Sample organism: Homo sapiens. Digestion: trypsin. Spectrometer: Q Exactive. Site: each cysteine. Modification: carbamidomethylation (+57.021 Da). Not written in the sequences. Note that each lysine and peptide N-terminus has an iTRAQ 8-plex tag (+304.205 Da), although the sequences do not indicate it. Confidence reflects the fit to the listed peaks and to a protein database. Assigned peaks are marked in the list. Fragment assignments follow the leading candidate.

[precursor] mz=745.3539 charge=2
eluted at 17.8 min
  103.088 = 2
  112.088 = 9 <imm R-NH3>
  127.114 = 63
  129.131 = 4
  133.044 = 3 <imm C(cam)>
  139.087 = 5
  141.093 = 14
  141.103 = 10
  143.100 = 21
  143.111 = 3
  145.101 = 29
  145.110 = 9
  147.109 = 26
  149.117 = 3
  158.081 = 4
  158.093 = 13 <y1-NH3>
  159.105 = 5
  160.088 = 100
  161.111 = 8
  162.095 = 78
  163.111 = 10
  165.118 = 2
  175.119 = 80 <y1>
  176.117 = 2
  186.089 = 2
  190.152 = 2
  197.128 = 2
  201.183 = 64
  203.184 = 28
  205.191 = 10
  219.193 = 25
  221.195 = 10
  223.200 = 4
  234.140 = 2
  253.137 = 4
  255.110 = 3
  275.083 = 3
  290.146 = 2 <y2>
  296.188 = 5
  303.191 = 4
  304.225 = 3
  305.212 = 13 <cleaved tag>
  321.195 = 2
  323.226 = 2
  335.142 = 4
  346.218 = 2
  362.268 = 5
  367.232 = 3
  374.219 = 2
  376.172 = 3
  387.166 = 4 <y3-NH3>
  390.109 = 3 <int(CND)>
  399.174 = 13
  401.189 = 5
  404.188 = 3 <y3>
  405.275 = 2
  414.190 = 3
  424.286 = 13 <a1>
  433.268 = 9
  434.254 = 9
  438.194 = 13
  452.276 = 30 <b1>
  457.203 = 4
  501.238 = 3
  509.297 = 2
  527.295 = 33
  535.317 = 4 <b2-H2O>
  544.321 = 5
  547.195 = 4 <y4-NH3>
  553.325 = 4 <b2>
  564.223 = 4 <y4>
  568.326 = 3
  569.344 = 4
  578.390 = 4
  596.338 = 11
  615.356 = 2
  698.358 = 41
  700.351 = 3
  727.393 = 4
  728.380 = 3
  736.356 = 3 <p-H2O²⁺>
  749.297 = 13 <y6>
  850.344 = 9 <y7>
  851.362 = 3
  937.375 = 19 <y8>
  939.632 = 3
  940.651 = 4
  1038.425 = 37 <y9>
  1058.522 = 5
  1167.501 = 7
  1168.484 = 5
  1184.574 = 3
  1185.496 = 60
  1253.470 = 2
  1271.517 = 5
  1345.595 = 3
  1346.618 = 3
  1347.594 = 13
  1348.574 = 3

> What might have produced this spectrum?
  FTSTGQCNDR (confidence 99%)